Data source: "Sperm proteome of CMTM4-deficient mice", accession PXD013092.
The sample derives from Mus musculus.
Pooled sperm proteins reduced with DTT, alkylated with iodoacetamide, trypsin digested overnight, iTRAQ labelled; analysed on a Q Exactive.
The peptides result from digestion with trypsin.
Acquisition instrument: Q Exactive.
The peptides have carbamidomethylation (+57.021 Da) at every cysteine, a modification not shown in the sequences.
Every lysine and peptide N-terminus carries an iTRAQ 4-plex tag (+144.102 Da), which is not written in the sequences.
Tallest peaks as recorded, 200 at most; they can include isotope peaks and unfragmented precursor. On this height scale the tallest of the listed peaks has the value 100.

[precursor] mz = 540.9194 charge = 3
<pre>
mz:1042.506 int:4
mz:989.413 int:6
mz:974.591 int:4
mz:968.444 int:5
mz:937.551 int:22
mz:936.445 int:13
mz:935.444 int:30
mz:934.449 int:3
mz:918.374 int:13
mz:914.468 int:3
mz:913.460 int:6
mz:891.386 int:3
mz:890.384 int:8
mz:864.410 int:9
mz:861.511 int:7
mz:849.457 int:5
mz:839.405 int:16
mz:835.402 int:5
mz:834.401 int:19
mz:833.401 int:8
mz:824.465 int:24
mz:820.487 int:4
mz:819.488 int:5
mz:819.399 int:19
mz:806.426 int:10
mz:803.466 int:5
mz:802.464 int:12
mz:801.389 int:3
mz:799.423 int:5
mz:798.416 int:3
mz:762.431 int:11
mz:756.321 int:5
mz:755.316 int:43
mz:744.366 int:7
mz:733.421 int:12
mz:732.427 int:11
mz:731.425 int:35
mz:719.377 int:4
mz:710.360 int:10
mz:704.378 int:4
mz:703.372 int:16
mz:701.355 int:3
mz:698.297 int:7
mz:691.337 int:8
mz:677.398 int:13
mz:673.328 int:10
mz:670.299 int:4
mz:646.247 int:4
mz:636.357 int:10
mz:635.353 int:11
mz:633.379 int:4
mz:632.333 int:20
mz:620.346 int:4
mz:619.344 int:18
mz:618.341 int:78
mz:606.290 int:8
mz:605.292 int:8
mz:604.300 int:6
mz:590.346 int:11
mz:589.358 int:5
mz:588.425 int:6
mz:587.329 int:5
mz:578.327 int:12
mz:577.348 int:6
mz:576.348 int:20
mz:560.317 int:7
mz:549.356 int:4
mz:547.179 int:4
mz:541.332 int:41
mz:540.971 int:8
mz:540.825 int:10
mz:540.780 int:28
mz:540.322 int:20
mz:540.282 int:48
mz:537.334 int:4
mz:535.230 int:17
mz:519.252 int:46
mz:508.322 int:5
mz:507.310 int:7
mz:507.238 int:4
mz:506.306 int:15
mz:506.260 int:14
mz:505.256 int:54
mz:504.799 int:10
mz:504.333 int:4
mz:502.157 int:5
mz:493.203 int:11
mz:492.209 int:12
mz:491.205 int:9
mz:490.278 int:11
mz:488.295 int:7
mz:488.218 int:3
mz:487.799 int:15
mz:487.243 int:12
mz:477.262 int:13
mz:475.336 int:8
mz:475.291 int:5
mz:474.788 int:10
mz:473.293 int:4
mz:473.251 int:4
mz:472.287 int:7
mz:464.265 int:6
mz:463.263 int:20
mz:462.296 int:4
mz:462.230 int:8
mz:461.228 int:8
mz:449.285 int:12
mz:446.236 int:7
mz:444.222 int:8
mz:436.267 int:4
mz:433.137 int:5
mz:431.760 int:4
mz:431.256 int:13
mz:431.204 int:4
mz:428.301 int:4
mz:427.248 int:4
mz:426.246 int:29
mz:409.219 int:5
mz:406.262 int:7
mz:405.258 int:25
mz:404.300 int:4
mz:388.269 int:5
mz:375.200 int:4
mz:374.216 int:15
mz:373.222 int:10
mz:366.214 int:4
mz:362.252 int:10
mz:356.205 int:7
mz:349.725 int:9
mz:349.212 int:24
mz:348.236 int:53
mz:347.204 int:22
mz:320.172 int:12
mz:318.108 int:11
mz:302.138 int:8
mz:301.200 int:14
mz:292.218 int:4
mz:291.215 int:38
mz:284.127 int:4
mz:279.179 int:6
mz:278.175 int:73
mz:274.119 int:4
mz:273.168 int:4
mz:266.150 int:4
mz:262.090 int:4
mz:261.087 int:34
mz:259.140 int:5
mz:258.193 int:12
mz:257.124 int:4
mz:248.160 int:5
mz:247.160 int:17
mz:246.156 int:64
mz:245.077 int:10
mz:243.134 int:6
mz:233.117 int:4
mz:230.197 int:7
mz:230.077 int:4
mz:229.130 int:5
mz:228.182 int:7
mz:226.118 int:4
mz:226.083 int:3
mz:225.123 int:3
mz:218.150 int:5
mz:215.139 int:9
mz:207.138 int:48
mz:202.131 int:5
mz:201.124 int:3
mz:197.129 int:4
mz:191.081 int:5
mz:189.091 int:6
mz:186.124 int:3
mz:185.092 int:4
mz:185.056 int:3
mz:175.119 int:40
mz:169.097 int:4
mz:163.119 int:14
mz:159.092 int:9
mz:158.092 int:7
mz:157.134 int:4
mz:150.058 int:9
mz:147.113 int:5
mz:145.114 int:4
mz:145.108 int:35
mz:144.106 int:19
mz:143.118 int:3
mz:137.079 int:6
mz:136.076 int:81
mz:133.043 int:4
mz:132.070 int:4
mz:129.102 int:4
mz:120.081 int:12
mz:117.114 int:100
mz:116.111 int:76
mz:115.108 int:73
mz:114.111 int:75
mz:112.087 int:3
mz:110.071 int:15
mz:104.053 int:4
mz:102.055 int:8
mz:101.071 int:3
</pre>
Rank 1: TECYGYALGDATR 99%
PTMs: only the fixed ones; Formula: C66[13C]3H105N18[15N]O24S; Precursor mass error: -0.5 ppm; Bond coverage: 11 of 12; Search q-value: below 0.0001; Protein's organism: Mus musculus
Interpreted peaks: y1 (175.119); y3 (347.204); y4 (462.230); y5 (519.252); y6 (632.333); y7 (703.372); b1 (246.156); b2 (375.200); b3 (535.230); b4 (698.297); b5 (755.316); b6 (918.374); b7 (989.413); y1-NH3 (158.092); y2-NH3 (259.140); y4-H2O (444.222); a3 (507.238); a4 (670.299); a6 (890.384); Imm-E (102.055); Imm-R-NH3 (112.087); Imm-C(cam) (133.043); Imm-Y (136.076); cleaved tag (145.108); tag reporter (114.111); tag reporter (115.108); tag reporter (116.111); tag reporter (117.114); Imm-Y iso1 (137.079); b1 iso1 (247.160); y7 iso1 (704.378); b5 iso1 (756.321); a6 iso1 (891.386)